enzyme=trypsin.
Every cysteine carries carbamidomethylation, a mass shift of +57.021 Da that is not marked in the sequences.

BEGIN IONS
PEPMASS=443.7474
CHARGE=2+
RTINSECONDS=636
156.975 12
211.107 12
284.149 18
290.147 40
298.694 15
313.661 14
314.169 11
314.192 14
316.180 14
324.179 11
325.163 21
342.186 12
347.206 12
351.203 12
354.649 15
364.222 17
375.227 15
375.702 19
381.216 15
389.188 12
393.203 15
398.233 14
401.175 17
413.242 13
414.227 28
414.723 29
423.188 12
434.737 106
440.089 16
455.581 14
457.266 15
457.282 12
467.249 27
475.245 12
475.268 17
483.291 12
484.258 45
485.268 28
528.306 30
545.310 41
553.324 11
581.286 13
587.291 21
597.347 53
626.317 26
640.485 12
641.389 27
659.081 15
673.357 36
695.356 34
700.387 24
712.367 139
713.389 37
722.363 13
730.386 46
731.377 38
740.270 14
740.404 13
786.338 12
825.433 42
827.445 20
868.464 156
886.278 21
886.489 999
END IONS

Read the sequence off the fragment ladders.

The neutral mass calculated from the precursor m/z 443.7474 and charge 2+ is 885.480 Da.

From a start of water plus a proton (19.018), the y ions read from the C-terminal end:
y2 290.147: +271.129 = perhaps D + R (order unknown)
y ion 545.310: +255.163 = perhaps R + V (order unknown)
y ion 673.357: +128.047 = Q
y ion 730.386: +57.029 = G
Last y ion to MH+: 156.10 = R

For the b series, read from the N-terminus and start from a proton (1.007):
b ion 342.186: +341.179 = residues not identified by this step
b ion 484.258: +142.072 = possibly A + A
b ion 597.347: +113.089 = L/I
b ion 712.367: +115.020 = D
Subtract the last b ion from the whole peptide (MH+, less water): 156.11 = R

Together the steps give RGQ[142.072]LDR, with each open stretch written as its mass. L stands for leucine or isoleucine, which have the same mass.

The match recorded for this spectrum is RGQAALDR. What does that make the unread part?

- AA: calculated 142.074, observed 142.072
Total: 885.478 Da calculated, 885.480 Da from the precursor.

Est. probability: 99%
Peak labels:
y2	290.147
y5	545.310
y6	673.357
y7	730.386
b3	342.186
b5	484.258
b6	597.347
b7	712.367
b3-H2O	324.179
b3-NH3	325.163
b7-NH3	695.356
a3	314.192
parent-H2O++	434.737
parent	886.489